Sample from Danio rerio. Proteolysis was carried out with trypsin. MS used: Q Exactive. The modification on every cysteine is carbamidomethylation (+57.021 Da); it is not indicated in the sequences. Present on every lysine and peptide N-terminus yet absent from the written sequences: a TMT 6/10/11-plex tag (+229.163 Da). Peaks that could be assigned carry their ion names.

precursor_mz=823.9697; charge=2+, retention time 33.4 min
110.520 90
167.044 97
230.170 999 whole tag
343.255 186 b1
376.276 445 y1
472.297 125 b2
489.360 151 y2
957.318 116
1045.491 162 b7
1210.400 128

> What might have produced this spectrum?
LESNENELLK
Confidence: 99%